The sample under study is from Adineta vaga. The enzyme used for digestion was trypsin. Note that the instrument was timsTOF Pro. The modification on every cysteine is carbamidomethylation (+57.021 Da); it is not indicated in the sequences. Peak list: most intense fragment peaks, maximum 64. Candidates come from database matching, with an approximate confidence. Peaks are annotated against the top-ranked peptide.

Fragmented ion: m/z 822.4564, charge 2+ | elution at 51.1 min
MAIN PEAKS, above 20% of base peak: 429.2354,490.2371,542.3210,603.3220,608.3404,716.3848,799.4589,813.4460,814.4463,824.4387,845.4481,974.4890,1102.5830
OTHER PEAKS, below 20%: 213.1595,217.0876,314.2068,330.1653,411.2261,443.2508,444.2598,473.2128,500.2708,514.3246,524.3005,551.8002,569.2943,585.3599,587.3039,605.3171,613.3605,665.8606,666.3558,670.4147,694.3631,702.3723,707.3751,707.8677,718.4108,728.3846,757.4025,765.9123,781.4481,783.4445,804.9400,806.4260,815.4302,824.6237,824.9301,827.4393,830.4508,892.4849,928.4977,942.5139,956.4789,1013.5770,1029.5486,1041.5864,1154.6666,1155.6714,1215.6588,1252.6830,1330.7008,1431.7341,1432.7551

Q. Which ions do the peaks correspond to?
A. [(490.2371, "y4"), (603.3220, "y5 +L"), (845.4481, "y7 +EL"), (974.4890, "y8 +E"), (1102.5830, "y9 +K"), (551.8002, "y9++"), (1215.6588, "y10 +L"), (608.3404, "y10++"), (1330.7008, "y11 +D"), (665.8606, "y11++"), (1431.7341, "y12 +T"), (716.3848, "y12++"), (765.9123, "y13++ +V"), (213.1595, "b2 +LV"), (314.2068, "b3 +T"), (429.2354, "b4 +D"), (542.3210, "b5 +L"), (670.4147, "b6 +K"), (799.4589, "b7 +E"), (928.4977, "b8 +E"), (1041.5864, "b9 +L"), (1154.6666, "b10 +L"), (473.2128, "y4-NH3"), (827.4393, "y7-H2O"), (956.4789, "y8-H2O"), (707.3751, "y12-H2O++"), (707.8677, "y12-NH3++"), (757.4025, "y13-NH3++"), (411.2261, "b4-H2O"), (524.3005, "b5-H2O"), (781.4481, "b7-H2O"), (514.3246, "a5"), (813.4460, "precursor-H2O++"), (330.1653, "internal TDL"), (443.2508, "internal ELLS"), (500.2708, "internal LKEE"), (1155.6714, "b10 iso1")]

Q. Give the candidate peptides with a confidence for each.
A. LVTDLKEELLSNNR 0.99

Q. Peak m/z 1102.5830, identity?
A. m/z 1102.5830, ion y9, the last 9 residues (KEELLSNNR), charge 1+.

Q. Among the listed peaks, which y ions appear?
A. y4, y5, y7, y8, y9, y10, y11, y12 and y13.

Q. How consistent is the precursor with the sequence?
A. The deviation from the calculated m/z of 822.4518 is +5.6 ppm.

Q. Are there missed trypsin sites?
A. After K6; 1 in total.